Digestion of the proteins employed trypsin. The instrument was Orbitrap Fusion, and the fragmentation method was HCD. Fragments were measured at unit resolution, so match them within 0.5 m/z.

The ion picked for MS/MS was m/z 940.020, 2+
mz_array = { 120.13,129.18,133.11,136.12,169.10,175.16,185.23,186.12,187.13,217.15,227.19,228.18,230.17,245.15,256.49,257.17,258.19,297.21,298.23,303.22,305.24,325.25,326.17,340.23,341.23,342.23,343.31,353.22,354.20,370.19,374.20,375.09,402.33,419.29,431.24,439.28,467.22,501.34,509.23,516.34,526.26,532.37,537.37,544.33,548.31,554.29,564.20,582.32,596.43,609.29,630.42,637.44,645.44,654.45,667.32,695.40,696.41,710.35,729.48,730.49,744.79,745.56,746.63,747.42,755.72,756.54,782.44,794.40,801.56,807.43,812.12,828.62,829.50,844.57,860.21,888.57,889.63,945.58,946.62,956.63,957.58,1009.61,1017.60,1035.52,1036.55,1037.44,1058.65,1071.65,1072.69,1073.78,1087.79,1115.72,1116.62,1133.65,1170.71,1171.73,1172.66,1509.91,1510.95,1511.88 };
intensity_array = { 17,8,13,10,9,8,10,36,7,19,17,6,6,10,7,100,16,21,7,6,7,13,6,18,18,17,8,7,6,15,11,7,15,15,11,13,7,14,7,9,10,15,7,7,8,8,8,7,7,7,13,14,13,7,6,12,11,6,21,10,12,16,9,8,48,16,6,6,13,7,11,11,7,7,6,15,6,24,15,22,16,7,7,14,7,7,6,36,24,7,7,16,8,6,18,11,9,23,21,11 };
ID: GQALPELVDQVVEVVQR (prob. 0.99)
Calculated mass: 1878.0211 Da
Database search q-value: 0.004
Neutral mass: 1878.025 Da
Cleavage: one end was not made by the enzyme
Residues the ladder does not order: G1-Q2
Peak labels: b2-NH3 169.10 | y1 175.16 | b2 186.12 | b3 257.17 | y2 303.22 | b4-NH3 353.22 | b4 370.19 | y3 402.33 | a5 439.28 | b5 467.22 | y4 501.34 | b6 596.43 | y5 630.42 | y6 729.48 | y6 13C 730.49 | y13(2+) 755.72 | y14(2+) 812.12 | y7 828.62 | y8 956.63 | y8 13C 957.58 | y9 1071.65 | y9 13C 1072.69 | b11-NH3 1133.65 | y10 1170.71 | y10 13C 1171.73 | y13 1509.91 | y13 13C 1510.95